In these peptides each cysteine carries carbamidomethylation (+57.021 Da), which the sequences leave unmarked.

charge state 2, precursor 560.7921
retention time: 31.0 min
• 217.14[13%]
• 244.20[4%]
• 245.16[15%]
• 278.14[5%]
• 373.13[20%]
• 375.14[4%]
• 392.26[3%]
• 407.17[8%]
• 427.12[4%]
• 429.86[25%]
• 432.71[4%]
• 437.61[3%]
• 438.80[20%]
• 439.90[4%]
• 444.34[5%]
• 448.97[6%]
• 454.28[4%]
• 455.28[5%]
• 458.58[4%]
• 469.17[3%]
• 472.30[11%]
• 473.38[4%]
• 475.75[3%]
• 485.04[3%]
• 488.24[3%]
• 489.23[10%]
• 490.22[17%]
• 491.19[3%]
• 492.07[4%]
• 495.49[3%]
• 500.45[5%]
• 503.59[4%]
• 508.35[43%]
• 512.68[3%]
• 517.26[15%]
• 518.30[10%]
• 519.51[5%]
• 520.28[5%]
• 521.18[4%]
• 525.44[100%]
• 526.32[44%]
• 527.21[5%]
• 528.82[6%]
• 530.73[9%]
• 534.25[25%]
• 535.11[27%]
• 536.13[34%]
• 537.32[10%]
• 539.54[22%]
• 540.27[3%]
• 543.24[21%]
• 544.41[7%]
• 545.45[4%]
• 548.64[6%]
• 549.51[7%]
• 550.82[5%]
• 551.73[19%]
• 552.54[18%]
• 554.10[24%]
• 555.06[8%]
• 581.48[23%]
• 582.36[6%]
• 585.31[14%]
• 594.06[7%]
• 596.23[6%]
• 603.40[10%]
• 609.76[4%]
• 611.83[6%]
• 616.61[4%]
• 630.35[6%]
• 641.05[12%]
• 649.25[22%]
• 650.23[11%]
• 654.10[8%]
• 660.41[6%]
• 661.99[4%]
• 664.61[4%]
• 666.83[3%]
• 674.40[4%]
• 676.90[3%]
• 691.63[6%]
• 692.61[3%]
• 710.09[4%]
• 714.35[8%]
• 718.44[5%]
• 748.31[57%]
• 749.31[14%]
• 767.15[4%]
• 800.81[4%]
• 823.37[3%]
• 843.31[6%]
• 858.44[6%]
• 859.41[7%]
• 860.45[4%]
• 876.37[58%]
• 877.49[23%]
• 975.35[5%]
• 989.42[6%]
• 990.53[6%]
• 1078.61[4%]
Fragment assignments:
y2 278.14
y3 407.17
y4 536.13
y5 649.25
y6 748.31
y7 876.37
y7^2 438.80
y8 989.42
b2 245.16
b3 373.13
b4 472.30
b5 585.31
b6 714.35
b7 843.31
y7-H2O 858.44
b4-H2O 454.28
a2 217.14
parent-H2O^2 551.73
b4 13C 473.38
y4 13C 537.32
y5 13C 650.23
y6 13C 749.31
y7 13C 877.49
Best hit: MLQVLEEMK
Posterior probability: 0.99
Also possible: none
Mods: none; Chemical formula: C48H85N11O15S2; Monoisotopic mass: 1119.5668 Da; Precursor mass error: +2.5 ppm; Observed mass: 1119.570 Da; Stretches of unproven order: M8-K9

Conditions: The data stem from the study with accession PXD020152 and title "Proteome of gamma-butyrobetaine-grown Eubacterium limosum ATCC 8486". Sample from Eubacterium limosum. Sample conditions: strain: ATCC 8486; genome: CP019962.1; material: cells; treatment: gamma-butyrobetaine as growth substrate; dose: 50 mM; medium: defined anaerobic low salt medium. Proteins were cut into peptides with trypsin. These spectra were measured on Orbitrap Fusion. MS2 resolution: low (0.5 m/z tolerance).